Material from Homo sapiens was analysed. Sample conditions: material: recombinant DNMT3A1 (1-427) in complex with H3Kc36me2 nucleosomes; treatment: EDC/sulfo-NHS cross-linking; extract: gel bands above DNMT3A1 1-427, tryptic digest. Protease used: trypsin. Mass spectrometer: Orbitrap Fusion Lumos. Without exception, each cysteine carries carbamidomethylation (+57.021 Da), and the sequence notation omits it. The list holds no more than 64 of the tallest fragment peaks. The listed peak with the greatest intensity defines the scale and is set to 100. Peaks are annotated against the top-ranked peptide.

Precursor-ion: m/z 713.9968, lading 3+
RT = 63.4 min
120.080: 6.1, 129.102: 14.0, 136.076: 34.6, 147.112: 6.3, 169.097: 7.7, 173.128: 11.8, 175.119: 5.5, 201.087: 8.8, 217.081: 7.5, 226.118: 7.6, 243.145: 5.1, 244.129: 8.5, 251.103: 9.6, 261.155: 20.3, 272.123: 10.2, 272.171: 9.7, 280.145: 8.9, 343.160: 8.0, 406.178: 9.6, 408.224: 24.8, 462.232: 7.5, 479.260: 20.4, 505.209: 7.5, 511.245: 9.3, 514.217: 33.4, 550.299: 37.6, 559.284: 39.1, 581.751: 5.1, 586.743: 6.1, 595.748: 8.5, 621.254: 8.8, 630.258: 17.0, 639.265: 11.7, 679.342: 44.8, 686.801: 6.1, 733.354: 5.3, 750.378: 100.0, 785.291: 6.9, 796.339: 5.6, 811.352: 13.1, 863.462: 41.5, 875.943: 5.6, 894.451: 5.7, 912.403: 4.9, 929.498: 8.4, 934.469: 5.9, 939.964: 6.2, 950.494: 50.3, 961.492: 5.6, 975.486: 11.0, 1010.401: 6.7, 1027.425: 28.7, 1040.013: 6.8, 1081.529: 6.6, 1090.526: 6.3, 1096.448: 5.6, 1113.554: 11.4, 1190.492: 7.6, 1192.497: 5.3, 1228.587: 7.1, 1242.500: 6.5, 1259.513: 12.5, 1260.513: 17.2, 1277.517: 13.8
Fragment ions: y1+ 147.112, y2+ 261.155, y3+ 408.224, y4+ 479.260, y5+ 550.299, y6+ 679.342, y7+ 750.378, y8+ 863.462, y9+ 950.494, y10+ 1113.554, y11+ 1228.587, b2+ 243.145, b4+ 511.245, b7+ 811.352, b7++ 406.178, b8+ 912.403, b9+ 1027.425, b9++ 514.217, b10+ 1190.492, b10++ 595.748, b11+ 1277.517, b11++ 639.265, y1-H2O+ 129.102, y2-NH3+ 244.129, y4-NH3+ 462.232, y7-NH3+ 733.354, b2-NH3+ 226.118, b9-NH3+ 1010.401, b9-H2O++ 505.209, b10-H2O++ 586.743, b11-H2O+ 1259.513, b11-H2O++ 630.258, b12-H2O++ 686.801, internal-AE 201.087, internal-DT 217.081, internal-YS 251.103, internal-AEA 272.123, internal-AEAA 343.160, immonium F 120.080, immonium Y 136.076, b11-H2O+ isotope 1260.513
Call: NKHMNADTDYSIAEAAFNK (firm)
Mass error: -0.3 ppm | Intensity explained: 79% | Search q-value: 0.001 | Protein match: Maltose/maltodextrin-binding periplasmic protein (malE, P0AEX9) | Species: Escherichia coli | Order taken from the database: N1-K2, H3-M4, N5-D7